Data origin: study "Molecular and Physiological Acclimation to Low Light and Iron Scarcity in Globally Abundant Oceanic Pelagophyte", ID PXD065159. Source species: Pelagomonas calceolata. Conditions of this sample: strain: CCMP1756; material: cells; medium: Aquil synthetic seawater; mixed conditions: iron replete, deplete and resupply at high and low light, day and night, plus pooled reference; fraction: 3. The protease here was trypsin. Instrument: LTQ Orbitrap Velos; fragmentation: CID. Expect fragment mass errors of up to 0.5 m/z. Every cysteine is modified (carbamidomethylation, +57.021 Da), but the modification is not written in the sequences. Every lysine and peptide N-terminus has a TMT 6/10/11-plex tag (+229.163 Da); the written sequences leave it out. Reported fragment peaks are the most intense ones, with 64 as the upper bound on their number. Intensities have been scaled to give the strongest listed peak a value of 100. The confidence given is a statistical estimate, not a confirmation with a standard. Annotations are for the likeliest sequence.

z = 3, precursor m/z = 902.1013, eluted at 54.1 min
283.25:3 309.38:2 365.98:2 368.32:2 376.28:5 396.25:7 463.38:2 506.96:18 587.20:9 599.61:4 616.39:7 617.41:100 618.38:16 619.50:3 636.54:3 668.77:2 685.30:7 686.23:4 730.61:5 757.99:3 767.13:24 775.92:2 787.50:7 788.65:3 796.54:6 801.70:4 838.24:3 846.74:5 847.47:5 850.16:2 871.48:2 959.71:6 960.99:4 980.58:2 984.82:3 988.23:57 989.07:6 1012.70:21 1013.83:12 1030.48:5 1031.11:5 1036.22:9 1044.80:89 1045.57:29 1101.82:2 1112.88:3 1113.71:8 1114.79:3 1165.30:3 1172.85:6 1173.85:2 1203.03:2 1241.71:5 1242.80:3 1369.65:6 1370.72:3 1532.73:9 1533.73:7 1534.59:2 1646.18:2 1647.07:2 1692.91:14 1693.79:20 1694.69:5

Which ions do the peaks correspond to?
376.28 [y1 +K], 463.38 [y2 +S], 617.41 [y4 +PG], 309.38 [y4 2+], 730.61 [y5 +L], 365.98 [y5 2+], 1012.70 [y8 +PQG], 506.96 [y8 2+], 1172.85 [y9 +C], 587.20 [y9 2+], 668.77 [y10 2+ +Y], 636.54 [b3 +GWY], 1113.71 [b7], 1241.71 [b8 +Q], 1369.65 [b9 +Q], 1532.73 [b10 +Y], 767.13 [b10 2+], 1692.91 [b11 +C], 959.71 [b13 2+ +PQ], 988.23 [b14 2+ +G], 1044.80 [b15 2+ +L], 1165.30 [b18 2+ +PGS], 599.61 [y4-H2O], 757.99 [b10-H2O 2+], 1013.83 [y8 13C], 1114.79 [b7 13C], 1173.85 [y9 13C], 1242.80 [b8 13C], 1370.72 [b9 13C], 1533.73 [b10 13C]

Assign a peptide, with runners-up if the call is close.
  GWYCSTEQQYCPQGLPGSK [99%]

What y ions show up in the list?
y1, y2, y4, y5, y8, y9 and y10.

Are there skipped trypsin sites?
There are none.

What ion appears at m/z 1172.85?
The m/z 1172.85 peak is y9, meaning the last 9 residues (CPQGLPGSK), charge 1+.